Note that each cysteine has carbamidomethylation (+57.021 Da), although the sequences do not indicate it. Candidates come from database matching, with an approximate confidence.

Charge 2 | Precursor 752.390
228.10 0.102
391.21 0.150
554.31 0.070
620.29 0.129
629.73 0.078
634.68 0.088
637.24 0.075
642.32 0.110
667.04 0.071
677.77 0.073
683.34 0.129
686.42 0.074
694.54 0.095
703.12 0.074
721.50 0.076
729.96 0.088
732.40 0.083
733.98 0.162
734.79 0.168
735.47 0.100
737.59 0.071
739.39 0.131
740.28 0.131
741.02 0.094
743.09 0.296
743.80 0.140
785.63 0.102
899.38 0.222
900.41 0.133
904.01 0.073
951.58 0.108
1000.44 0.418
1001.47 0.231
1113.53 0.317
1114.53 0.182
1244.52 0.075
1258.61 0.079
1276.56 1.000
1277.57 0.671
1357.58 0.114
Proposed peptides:
1) VQYLTDTEFFIK, probability 99%
Molecular formula: C72H106N14O21 | Explained intensity: 65% | Bonds covered: 8 of 11 | From protein: Uncharacterized protein (KP509_23G016600, A0A8T2RZE3) | Order not shown by the fragments: V1-Q2, D6-T7
Fragment ions: y4 at 554.31; y5 at 683.34; y7 at 899.38; y8 at 1000.44; y9 at 1113.53; y10 at 1276.56; b2 at 228.10; b3 at 391.21; b10 at 1244.52; b11 at 1357.58; y10-H2O at 1258.61; y10-H2O^2+ at 629.73; prec-H2O^2+ at 743.09; y7 iso1 at 900.41; y8 iso1 at 1001.47; y9 iso1 at 1114.53; y10 iso1 at 1277.57

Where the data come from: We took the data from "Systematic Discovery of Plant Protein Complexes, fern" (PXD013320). Organism: Ceratopteris richardii. Frozen fronds powdered, extracted in Tris/NaCl/NP40 buffer, fractionated by SEC (BioSep SEC-s4000), SP3 bead digestion with trypsin, C18 desalting, Orbitrap Fusion data-dependent CID, 75 min gradient. Recorded for this sample: run type: fraction series; material: frond extract; extract: native extract, size exclusion chromatography. Proteins were cut into peptides with trypsin. Spectrometer: Orbitrap Fusion. The fragment scans are low resolution (about ±0.5 m/z).